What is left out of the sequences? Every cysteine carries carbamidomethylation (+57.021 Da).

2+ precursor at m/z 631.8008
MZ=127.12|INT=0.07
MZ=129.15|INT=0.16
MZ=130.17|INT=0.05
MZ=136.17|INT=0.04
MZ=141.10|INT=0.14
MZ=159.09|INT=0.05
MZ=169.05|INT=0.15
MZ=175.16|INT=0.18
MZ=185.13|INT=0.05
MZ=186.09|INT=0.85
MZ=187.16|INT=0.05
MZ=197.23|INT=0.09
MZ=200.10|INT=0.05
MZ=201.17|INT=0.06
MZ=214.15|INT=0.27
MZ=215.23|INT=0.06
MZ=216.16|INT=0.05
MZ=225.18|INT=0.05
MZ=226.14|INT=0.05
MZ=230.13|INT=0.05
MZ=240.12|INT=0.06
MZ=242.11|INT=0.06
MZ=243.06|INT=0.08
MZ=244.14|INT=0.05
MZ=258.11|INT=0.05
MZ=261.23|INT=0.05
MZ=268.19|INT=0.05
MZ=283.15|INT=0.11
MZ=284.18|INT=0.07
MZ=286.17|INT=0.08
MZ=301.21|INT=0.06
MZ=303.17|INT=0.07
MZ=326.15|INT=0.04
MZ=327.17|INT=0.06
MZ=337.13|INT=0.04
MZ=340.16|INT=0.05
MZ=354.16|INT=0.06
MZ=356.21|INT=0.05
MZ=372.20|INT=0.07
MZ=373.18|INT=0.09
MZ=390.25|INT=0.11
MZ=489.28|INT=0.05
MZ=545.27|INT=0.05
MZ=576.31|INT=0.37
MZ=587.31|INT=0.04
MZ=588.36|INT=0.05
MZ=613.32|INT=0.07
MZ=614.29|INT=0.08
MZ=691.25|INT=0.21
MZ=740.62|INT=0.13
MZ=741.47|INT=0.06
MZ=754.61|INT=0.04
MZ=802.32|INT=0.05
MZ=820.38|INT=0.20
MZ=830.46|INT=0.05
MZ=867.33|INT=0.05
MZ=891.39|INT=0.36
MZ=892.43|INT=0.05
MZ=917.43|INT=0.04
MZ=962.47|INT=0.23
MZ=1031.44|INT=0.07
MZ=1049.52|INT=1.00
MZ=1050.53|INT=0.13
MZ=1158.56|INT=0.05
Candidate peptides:
* NVSAAEDSVSQR (confident, 99%)
Chemical formula: C49H83N17O22
Theoretical neutral mass: 1261.5899 Da
Explained intensity: 64%
Bond coverage: 10 of 11
Protein: Probable ATP-dependent RNA helicase DDX56 (DDX56, Q9NY93)
Organism: Homo sapiens
Neutral mass: 1261.587 Da
Order taken from the database: N1-V2
Peak labels: 1049.52 [y10] | 186.09 [a2] | 576.31 [y5] | 891.39 [y8] | 214.15 [b2] | 962.47 [y9] | 691.25 [y6] | 820.38 [y7] | 175.16 [y1] | 1050.53 [y10 isotope] | 283.15 [b3-H2O] | 390.25 [y3] | 197.23 [b2-NH3] | 373.18 [y3-NH3] | 286.17 [y2-NH3] | 303.17 [y2] | 1031.44 [y10-H2O] | 354.16 [b4-H2O] | 301.21 [b3] | 892.43 [y8 isotope] | 802.32 [y7-H2O] | 489.28 [y4]

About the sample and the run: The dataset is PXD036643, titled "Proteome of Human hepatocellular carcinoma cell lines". The sample comes from Homo sapiens. Proteomic profiling of nine commonly used hepatocellular carcinoma cell lines, with each cell line's digest fractionated by high-pH reversed-phase chromatography into six fractions and analysed by data-dependent LC-MS/MS. The aim is a proteome overview of the cell lines and a spectral library for DIA quantification. The runs here are the six fractions of one replicate of the HCCLM3 cell line. Conditions of this sample: run type: fraction series; strain: HCCLM3; material: cultured cells; health: hepatocellular carcinoma; medium: DMEM with 10% fetal bovine serum; extract: whole-cell lysate tryptic peptides, high-pH reversed-phase fractionated; fraction: 1. The peptides come from proteins digested with trypsin. The measurements used Q Exactive HF as the mass spectrometer and HCD for fragmentation. Expect fragment mass errors of up to 0.5 m/z.